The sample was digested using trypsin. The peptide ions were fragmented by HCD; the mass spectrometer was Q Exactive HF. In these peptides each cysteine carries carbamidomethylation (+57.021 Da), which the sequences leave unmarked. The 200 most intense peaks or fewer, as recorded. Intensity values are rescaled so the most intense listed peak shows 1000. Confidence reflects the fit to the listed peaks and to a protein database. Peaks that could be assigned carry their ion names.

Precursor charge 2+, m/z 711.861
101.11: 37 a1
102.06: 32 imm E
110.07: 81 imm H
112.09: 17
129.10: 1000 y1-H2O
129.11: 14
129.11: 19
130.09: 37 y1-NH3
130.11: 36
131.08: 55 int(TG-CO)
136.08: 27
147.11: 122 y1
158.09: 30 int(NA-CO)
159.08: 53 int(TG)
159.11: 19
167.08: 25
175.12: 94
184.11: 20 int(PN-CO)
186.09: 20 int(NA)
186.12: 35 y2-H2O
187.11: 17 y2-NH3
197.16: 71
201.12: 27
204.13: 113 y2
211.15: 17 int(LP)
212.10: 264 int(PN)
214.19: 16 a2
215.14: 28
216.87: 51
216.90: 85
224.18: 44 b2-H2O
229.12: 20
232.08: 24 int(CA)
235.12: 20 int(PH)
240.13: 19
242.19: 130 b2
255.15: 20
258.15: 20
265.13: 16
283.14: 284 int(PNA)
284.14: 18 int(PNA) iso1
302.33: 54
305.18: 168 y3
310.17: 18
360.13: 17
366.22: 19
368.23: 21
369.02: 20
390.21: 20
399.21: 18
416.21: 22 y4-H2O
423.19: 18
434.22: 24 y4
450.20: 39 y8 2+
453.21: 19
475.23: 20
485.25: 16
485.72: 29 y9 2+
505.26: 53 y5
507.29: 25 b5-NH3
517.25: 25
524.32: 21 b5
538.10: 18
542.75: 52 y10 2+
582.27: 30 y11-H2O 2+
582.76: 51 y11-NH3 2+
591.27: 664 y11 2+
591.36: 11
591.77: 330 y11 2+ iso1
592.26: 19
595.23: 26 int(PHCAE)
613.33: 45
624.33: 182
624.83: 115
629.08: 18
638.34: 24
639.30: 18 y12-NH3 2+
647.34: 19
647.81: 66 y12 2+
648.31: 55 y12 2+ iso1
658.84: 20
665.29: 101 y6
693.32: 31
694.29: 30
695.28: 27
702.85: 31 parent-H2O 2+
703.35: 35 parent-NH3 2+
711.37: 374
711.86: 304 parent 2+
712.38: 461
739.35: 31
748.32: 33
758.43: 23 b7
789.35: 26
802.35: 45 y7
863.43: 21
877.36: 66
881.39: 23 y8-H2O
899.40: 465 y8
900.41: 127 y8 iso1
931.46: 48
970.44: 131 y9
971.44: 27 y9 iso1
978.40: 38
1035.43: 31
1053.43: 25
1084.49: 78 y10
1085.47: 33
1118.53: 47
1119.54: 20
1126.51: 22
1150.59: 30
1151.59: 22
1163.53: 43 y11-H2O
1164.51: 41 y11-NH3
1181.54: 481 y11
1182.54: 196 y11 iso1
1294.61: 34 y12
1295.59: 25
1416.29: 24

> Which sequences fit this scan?
KLPNAPHCAETGK, confident

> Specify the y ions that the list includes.
y1, y2, y3, y4, y5, y6, y7, y8, y9, y10, y11 and y12.

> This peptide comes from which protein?
LSU ribosomal protein L34E (QR46_3715, A0A132NQF1), residues 38 to 50.

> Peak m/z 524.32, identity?
It is b5 at m/z 524.32: the first 5 residues (KLPNA), charge 1+.